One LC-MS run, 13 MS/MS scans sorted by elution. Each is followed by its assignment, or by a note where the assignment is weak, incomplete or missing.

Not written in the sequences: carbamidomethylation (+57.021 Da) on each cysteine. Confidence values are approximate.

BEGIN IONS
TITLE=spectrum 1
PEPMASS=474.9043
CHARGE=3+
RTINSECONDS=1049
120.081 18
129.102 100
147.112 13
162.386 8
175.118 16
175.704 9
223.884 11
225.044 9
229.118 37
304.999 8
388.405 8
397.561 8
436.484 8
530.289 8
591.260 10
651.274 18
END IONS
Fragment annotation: y1 +K at 147.112 | y6 at 651.274 | b2²⁺ +KK at 129.102
Matches:
#1 KKPSSMLGSEACK (good, 90%)
Error: -6.7 ppm | Source protein: Histone-lysine N-methyltransferase EHMT1 (Ehmt1, Q5DW34) | Protein positions: 448-460 | Neutral mass: 1421.691 Da

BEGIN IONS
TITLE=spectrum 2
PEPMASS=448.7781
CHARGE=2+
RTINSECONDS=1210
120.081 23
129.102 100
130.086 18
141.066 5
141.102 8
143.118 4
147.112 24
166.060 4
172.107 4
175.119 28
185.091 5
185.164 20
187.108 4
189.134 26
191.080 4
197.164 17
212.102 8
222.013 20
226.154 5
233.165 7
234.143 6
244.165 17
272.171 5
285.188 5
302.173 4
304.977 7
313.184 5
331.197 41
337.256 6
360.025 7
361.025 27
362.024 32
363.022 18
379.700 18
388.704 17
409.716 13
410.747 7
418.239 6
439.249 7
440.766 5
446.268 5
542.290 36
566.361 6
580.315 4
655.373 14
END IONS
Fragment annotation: y1 +K at 147.112 | y2 +S at 234.143 | y3 +P at 331.197 | y5 +PN at 542.290 | y6 +I at 655.373 | b5 at 566.361 | y1-H2O at 129.102 | y1-NH3 at 130.086 | y3-H2O at 313.184 | b3-H2O at 337.256
Matches:
#1 KLIPNPSK (firm, 99%)
Error: -8.3 ppm | Source protein: Ribonuclease P protein subunit p38 (Rpp38, Q80UU2) | Protein positions: 260-267 | Neutral mass: 895.542 Da

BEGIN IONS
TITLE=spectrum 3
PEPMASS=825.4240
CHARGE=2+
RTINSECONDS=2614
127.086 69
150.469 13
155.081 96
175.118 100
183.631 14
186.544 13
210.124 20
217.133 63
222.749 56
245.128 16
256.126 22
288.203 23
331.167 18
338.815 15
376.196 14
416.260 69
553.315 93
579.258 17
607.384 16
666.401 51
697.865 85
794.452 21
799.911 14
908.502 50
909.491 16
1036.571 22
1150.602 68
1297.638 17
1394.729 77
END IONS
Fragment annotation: y1 +R at 175.118 | y2 +L at 288.203 | y3 +Q at 416.260 | y4 +H at 553.315 | y5 +L at 666.401 | y6 +Q at 794.452 | y7 +N at 908.502 | y8 +Q at 1036.571 | y9 +N at 1150.602 | y11 +PF at 1394.729 | y11²⁺ at 697.865 | b2 +GP at 155.081 | b3 +T at 256.126 | a2 at 127.086 | int(PF-CO) at 217.133 | int(PF) at 245.128
Matches:
#1 GPTPFNQNQLHQLR (firm, 99%)
Error: -6.0 ppm | Source protein: SWI/SNF-related matrix-associated actin-dependent regulator of chromatin subfamily A member 4 (Smarca4, Q3TKT4) | Protein positions: 168-181 | Neutral mass: 1648.833 Da

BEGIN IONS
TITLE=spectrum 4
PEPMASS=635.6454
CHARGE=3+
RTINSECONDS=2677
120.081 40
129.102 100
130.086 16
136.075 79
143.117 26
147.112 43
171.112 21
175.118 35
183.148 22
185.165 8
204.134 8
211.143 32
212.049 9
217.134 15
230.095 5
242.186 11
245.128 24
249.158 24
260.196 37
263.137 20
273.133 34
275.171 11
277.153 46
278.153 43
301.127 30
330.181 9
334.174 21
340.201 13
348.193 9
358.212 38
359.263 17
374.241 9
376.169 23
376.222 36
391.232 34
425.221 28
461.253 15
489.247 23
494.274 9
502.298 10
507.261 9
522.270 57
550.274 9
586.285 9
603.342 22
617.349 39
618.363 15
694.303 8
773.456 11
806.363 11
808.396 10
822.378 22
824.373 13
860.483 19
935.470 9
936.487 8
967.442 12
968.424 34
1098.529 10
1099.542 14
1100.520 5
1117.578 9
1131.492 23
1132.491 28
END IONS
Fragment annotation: y1 +K at 147.112 | y2 +I at 260.196 | y3 +N at 374.241 | y5 +GA at 502.298 | y6 +T at 603.342 | y8 +GL at 773.456 | y9 +S at 860.483 | y11 +PC at 1117.578 | b4 at 494.274 | b9 at 1132.491 | y1-H2O at 129.102 | y1-NH3 at 130.086 | y2-H2O at 242.186 | y11-H2O at 1099.542 | y11-NH3 at 1100.520 | y11-H2O²⁺ at 550.274 | imm(F) at 120.081
Matches:
#1 KDIHFM(ox)PCSGLTGANIK (tentative, 50%)
#2 KDIHFM(ox)PCSGLTGANLK (tentative, 50%)
Neutral mass: 1903.914 Da

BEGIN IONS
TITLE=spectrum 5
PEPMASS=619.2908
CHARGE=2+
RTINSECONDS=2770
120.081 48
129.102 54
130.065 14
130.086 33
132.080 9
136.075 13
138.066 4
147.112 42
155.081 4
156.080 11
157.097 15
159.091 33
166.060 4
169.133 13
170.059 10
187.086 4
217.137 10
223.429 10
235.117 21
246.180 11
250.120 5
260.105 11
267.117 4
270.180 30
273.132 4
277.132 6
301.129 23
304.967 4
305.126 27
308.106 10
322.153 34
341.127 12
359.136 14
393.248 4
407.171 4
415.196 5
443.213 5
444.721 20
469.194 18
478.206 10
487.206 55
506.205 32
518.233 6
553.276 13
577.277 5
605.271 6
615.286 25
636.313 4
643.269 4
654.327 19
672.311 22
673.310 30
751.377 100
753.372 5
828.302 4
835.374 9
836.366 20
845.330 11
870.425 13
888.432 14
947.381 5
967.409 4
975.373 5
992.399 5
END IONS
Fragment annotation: y1 +K at 147.112 | y2 +V at 246.180 | y3 +F at 393.248 | y4 +C at 553.276 | y5 +T at 654.327 | y6 +P at 751.377 | y7 +H at 888.432 | y7²⁺ at 444.721 | b3 +WYH at 487.206 | b6 +PTC at 845.330 | b7 +F at 992.399 | y1-H2O at 129.102 | y1-NH3 at 130.086 | y5-H2O at 636.313 | y7-H2O at 870.425 | b3-H2O at 469.194 | a2 at 322.153 | int(HP) at 235.117 | int(YH-CO) at 273.132 | int(YH) at 301.129 | int(CF) at 308.106 | int(PTC-H2O) at 341.127 | int(PTC) at 359.136 | int(CFV) at 407.171 | int(PTCF) at 506.205 | int(PTCFV) at 605.271 | imm(F) at 120.081 | imm(Y) at 136.075 | imm(W) at 159.091
Matches:
#1 WYHPTCFVK (firm, 99%)
Error: -6.4 ppm | Source protein: Poly [ADP-ribose] polymerase 1 (Parp1, P11103) | Protein positions: 157-165 | Neutral mass: 1236.567 Da

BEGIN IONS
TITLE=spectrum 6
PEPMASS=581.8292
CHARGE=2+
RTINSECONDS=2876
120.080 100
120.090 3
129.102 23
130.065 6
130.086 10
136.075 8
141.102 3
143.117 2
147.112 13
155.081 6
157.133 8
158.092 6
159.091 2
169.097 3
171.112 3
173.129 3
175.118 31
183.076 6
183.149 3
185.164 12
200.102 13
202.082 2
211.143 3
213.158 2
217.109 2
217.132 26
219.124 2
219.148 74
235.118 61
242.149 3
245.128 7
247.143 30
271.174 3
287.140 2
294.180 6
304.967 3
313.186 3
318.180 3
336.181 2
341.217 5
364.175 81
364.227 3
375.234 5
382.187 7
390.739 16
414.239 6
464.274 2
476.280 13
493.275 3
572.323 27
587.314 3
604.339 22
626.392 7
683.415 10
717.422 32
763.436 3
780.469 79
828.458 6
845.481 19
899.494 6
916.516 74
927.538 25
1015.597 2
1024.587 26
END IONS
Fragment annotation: y1 +R at 175.118 | y3 +SI at 375.234 | y4 +T at 476.280 | y5 +Q at 604.339 | y6 +L at 717.422 | y7 +Q at 845.481 | y8 +A at 916.516 | b2 +FV at 247.143 | b3 +A at 318.180 | y1-NH3 at 158.092 | y2-NH3 at 271.174 | y5-NH3 at 587.314 | y7-NH3 at 828.458 | y7-H2O²⁺ at 414.239 | y8-NH3 at 899.494 | a2 at 219.148 | int(VA-CO) at 143.117 | int(VA) at 171.112 | int(AQ) at 200.102 | int(QL) at 242.149 | int(AQL) at 313.186 | imm(F) at 120.080
Matches:
#1 FVAQLQTSIR (firm, 99%)
Error: -5.8 ppm | Source protein: Polyamine-modulated factor 1 (Pmf1, Q9CPV5) | Protein positions: 77-86 | Neutral mass: 1161.644 Da

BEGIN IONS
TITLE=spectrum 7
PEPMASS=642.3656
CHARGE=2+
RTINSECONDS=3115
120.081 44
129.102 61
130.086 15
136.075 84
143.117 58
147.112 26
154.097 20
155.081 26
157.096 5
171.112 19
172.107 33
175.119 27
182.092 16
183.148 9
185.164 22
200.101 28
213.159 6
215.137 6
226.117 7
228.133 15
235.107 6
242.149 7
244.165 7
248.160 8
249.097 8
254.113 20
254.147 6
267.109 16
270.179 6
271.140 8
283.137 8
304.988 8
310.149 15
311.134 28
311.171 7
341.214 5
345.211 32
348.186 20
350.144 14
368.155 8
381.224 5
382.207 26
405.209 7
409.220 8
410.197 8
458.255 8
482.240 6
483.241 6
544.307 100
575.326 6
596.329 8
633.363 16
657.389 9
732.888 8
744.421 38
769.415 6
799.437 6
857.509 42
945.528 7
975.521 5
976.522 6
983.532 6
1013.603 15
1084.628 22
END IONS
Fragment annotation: y1 +K at 147.112 | y4 +GGS at 348.186 | y6 +PV at 544.307 | y7 +L at 657.389 | y8 +S at 744.421 | y9 +I at 857.509 | y11 +GV at 1013.603 | y12 +A at 1084.628 | b2 +QA at 200.101 | b3 +A at 271.140 | y1-H2O at 129.102 | y1-NH3 at 130.086 | b2-H2O at 182.092 | b3-NH3 at 254.113 | b4-H2O at 310.149 | b4-NH3 at 311.134 | b5-H2O at 409.220 | b5-NH3 at 410.197 | a2 at 172.107 | prec-H2O²⁺ at 633.363 | int(GV) at 157.096 | int(VI-CO) at 185.164 | int(VI) at 213.159 | int(AGV) at 228.133 | int(PVG) at 254.147 | int(GVI) at 270.179 | int(PVGG) at 311.171 | int(AGVI) at 341.214
Matches:
#1 QAAGVISLPVGGSK (firm, 99%)
Error: -6.1 ppm | Source protein: Putative RNA-binding protein 15B (Rbm15b, Q6PHZ5) | Protein positions: 829-842 | Neutral mass: 1282.717 Da

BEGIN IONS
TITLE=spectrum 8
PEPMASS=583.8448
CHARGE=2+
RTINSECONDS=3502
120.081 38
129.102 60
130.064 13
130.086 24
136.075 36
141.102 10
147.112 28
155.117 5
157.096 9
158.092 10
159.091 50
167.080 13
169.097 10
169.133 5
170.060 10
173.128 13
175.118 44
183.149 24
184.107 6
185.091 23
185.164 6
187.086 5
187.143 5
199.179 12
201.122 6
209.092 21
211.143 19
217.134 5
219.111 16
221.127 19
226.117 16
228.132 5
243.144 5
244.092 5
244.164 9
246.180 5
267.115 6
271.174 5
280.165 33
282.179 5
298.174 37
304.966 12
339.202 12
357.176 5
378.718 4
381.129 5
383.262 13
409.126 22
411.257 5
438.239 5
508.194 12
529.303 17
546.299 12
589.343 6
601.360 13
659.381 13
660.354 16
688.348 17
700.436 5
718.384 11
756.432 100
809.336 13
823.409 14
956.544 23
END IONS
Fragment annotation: y1 +R at 175.118 | y5 at 546.299 | y6 +L at 659.381 | y7 +P at 756.432 | y7²⁺ at 378.718 | y9 +SI at 956.544 | b2 +LP at 211.143 | b3 +S at 298.174 | b4 +I at 411.257 | y1-NH3 at 158.092 | b3-H2O at 280.165 | a2 at 183.149 | a4 at 383.262
Matches:
#1 LPSIPLGTVNR (firm, 99%)
Error: -5.9 ppm | Source protein: MORC family CW-type zinc finger protein 1 (Morc1, Q9WVL5) | Protein positions: 528-538 | Neutral mass: 1165.675 Da

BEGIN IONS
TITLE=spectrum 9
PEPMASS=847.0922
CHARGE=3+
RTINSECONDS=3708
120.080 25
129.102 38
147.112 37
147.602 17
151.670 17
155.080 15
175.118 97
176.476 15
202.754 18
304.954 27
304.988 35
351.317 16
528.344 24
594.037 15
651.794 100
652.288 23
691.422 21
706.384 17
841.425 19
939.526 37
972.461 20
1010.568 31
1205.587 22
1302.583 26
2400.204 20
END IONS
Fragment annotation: y1 +K at 147.112 | y5 at 528.344 | y6 +Y at 691.422 | y8 +TF at 939.526 | y9 +A at 1010.568 | b7 at 841.425 | b8 +M at 972.461 | b12 at 1302.583 | b12²⁺ at 651.794 | y1-H2O at 129.102 | int(GP) at 155.080 | imm(F) at 120.080
Matches:
#1 (pyro)-QLTLQHHMGSADLNATFYGPVKK (good, 90%)
Error: -5.6 ppm | Neutral mass: 2538.255 Da

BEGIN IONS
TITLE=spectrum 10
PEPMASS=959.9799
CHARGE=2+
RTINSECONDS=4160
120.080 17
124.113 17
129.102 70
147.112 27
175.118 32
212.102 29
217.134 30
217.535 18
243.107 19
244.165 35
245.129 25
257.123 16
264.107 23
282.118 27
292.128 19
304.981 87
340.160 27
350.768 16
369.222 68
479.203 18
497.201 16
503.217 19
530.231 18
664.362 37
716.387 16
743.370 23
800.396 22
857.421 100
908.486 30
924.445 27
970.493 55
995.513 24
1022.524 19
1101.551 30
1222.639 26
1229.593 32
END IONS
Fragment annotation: y1 +K at 147.112 | y6 at 664.362 | y8 +PF at 908.486 | y9 +S at 995.513 | y11 +NI at 1222.639 | b3 +GSH at 282.118 | b9 at 924.445 | y1-H2O at 129.102 | b3-H2O at 264.107 | imm(F) at 120.080
Matches:
#1 GSHTNSINISPFPFSSVK (good, 90%)
Error: -6.9 ppm | Source protein: DNA excision repair protein ERCC-6-like (Ercc6l, Q8BHK9) | Protein positions: 1034-1051 | Neutral mass: 1917.945 Da

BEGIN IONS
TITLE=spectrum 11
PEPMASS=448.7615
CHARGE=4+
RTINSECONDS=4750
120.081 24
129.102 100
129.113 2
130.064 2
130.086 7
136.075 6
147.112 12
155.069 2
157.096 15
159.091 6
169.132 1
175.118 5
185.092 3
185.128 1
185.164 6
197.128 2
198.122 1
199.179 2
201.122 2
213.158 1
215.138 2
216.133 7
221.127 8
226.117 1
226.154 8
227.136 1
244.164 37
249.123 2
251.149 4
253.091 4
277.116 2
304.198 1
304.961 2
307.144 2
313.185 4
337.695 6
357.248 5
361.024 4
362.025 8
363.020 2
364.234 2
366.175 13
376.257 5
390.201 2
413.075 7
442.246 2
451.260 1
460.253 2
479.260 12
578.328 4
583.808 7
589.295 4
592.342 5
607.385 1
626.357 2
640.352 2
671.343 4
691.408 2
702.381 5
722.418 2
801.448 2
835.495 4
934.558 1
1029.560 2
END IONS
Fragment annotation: y1 +K at 147.112 | y2 +P at 244.164 | y3 +I at 357.248 | y5 +HL at 607.385 | y5²⁺ at 304.198 | y6 +D at 722.418 | y7 +I at 835.495 | y8 +V at 934.558 | b2 +GV at 157.096 | b13³⁺ at 479.260 | y1-NH3 at 130.086 | y2-NH3 at 227.136 | b5-H2O at 451.260 | a2 at 129.102 | a3 at 226.154 | int(VP-CO) at 169.132 | int(PS) at 185.092 | int(LV-CO) at 185.164 | int(VP) at 197.128 | int(SK-H2O) at 198.122 | int(LV) at 213.158 | int(SK) at 216.133 | int(FE-CO) at 249.123 | int(HL) at 251.149 | int(DH) at 253.091 | int(FE) at 277.116 | int(PSK) at 313.185 | int(HLI) at 364.234 | int(IDH) at 366.175 | int(FEL) at 390.201 | int(PSKF) at 460.253 | int(PSKFE) at 589.295 | int(PSKFEL) at 702.381 | imm(F) at 120.081
Matches:
#1 GVPSKFELVIDHLIPK (firm, 99%)
Error: -7.0 ppm | Source protein: HEAT repeat-containing protein 1 (Heatr1, G3X9B1) | Protein positions: 947-962 | Neutral mass: 1791.017 Da

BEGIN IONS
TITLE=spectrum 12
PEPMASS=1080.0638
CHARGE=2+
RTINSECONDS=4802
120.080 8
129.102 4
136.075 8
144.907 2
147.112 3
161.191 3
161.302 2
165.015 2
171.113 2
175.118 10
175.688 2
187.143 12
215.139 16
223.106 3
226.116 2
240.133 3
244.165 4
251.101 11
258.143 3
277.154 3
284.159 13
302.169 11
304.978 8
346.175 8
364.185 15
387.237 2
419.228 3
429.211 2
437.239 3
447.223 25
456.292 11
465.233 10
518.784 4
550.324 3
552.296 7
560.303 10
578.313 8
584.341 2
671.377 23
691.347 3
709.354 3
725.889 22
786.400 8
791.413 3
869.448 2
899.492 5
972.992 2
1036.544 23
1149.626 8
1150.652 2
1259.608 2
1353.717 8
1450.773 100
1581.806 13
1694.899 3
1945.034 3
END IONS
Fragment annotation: y1 +R at 175.118 | y4 +PLA at 456.292 | y5 +Q at 584.341 | y6 +S at 671.377 | y7 +D at 786.400 | y8 +L at 899.492 | y9 +H at 1036.544 | y9²⁺ at 518.784 | y10 +I at 1149.626 | y12 +GF at 1353.717 | y13 +P at 1450.773 | y13²⁺ at 725.889 | y14 +M at 1581.806 | y14²⁺ at 791.413 | y15 +L at 1694.899 | y17²⁺ +SY at 972.992 | b2 +TL at 215.139 | b3 +S at 302.169 | b4 +Y at 465.233 | b5 +L at 578.313 | b6 +M at 709.354 | b3-H2O at 284.159 | b4-H2O at 447.223 | b5-H2O at 560.303 | b6-H2O at 691.347 | a2 at 187.143 | a4 at 437.239 | a5 at 550.324 | int(SY-CO) at 223.106 | int(QP) at 226.116 | int(SY) at 251.101 | int(YL) at 277.154 | int(LSY-H2O) at 346.175 | int(LSY) at 364.185 | imm(F) at 120.080 | imm(Y) at 136.075
Matches:
#1 TLSYLMPGFIHLDSQPLAR (firm, 99%)
Error: -5.3 ppm | Source protein: RNA helicase (Ddx43, D3Z6P9) | Protein positions: 291-309 | Neutral mass: 2158.113 Da

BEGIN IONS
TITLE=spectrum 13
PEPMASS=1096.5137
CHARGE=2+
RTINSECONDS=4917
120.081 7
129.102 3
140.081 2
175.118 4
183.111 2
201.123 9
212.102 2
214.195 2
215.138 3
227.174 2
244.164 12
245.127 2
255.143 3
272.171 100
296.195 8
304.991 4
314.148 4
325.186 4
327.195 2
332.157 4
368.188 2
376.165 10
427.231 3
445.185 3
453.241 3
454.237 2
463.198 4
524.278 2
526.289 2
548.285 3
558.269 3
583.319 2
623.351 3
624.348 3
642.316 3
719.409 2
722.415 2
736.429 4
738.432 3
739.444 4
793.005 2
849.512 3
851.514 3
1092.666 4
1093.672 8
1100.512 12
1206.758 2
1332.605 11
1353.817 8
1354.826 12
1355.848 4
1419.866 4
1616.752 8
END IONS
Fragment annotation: y1 +R at 175.118 | y2 +P at 272.171 | y6 at 642.316 | y10 at 1100.512 | y12 +TM at 1332.605 | y15 +GQV at 1616.752 | b3 +MPF at 376.165 | b4 +S at 463.198 | y2-NH3 at 255.143 | b4-H2O at 445.185 | b5-H2O at 558.269 | int(SI-H2O) at 183.111 | int(SI) at 201.123 | int(PF) at 245.127 | int(PFS-H2O) at 314.148 | int(PFS) at 332.157 | imm(F) at 120.081
Matches:
#1 MPFSIGQVTMPMVMPSADPR (good, 90%)
Error: -7.7 ppm | Source protein: RING finger protein 214 (Rnf214, Q8BFU3) | Protein positions: 463-482 | Neutral mass: 2191.013 Da

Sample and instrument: This sample is of Mus musculus origin. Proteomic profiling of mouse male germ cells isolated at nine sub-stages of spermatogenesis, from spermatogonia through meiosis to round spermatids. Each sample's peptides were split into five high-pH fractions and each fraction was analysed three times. Experimental condition: material: male germ cells; fraction: fraction 5. The proteins had been digested by trypsin. Fragmentation by HCD; spectra measured on Q Exactive HF.